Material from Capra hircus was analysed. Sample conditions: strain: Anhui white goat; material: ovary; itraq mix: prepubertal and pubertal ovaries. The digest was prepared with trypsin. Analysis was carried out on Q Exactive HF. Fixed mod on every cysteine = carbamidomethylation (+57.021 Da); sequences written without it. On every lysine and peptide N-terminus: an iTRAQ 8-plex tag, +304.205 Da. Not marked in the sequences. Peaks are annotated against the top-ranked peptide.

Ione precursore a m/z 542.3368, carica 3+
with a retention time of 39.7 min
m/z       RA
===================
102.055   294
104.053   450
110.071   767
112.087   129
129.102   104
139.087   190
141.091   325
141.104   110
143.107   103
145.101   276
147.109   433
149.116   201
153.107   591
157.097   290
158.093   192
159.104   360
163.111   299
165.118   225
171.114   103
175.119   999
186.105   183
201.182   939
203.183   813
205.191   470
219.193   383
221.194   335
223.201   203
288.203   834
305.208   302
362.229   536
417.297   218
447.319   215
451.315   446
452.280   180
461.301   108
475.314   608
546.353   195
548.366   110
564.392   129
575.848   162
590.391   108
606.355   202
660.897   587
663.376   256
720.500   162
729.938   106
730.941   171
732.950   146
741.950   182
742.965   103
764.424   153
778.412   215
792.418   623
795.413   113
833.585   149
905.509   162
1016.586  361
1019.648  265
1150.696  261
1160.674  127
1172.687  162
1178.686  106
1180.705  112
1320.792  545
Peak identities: immonium E (102.055); immonium M (104.053); immonium R-17 (112.087); y1-17 (158.093); y1 (175.119); b1 (362.229); y4^2 (417.297); a2 (447.319); b2 (475.314); y7^2 (575.848); y2-17 (590.391); b3 (606.355); b4 (663.376); y3 (720.500); a5 (764.424); b5 (792.418); y4 (833.585); b6 (905.509); y6 (1019.648); y7 (1150.696)
Candidate sequences:
1) GLMGEIIKR (near certain, 99%)
Calculated mass: 1623.9956 Da
Intensity explained: 32%
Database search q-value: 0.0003
Precursor neutral mass: 1623.989 Da
Order not fixed by the main ion series: I7-K8